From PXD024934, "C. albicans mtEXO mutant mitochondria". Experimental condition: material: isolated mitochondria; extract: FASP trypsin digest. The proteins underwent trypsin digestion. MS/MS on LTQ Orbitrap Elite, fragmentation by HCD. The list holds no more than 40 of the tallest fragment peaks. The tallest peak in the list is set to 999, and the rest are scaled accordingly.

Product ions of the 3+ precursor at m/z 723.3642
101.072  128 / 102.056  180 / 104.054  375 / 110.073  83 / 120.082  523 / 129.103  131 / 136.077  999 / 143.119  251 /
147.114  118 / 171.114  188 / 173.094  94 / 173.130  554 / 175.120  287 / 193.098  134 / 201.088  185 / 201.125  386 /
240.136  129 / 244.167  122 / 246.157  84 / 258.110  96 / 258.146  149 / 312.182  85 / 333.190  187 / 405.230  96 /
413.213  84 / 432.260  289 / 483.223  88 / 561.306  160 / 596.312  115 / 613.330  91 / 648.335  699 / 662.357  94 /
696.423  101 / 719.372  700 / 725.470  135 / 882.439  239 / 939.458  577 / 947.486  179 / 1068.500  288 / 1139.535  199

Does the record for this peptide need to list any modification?
The answer is no.

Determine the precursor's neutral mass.
2167.071 Da, found by subtracting 1.00728 from the m/z and multiplying the difference by 3.

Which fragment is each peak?
| m/z | ion |
|---|---|
| 102.056 | imm. E |
| 104.054 | imm. M |
| 136.077 | imm. Y |
| 173.094 | internal-TA |
| 173.130 | a2 |
| 175.120 | y1 |
| 201.088 | internal-AE |
| 201.125 | b2 |
| 240.136 | internal-VSA-18 |
| 244.167 | a3 |
| 246.157 | y2 |
| 258.110 | internal-AEG |
| 258.146 | internal-VSA |
| 333.190 | y3 |
| 432.260 | y4 |
| 483.223 | b5-17 |
| 561.306 | y5 |
| 596.312 | b6-17 |
| 613.330 | b6 |
| 648.335 | y6 |
| 719.372 | y7 |
| 882.439 | y8 |
| 939.458 | y9 |
| 1068.500 | y10 |
| 1139.535 | y11 |

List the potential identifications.
SLANNLLTAMAEGYASEVSAR
P(correct): 99%

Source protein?
ATP synthase subunit gamma (ATP3, A0A1D8PRY3), residues 229 to 249.

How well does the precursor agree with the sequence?
Since the calculated m/z is 723.3599, the error works out to +5.9 ppm.

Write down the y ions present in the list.
y1, y2, y3, y4, y5, y6, y7, y8, y9, y10 and y11.

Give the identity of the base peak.
Identity of m/z 136.077: imm. Y - the immonium ion of tyrosine.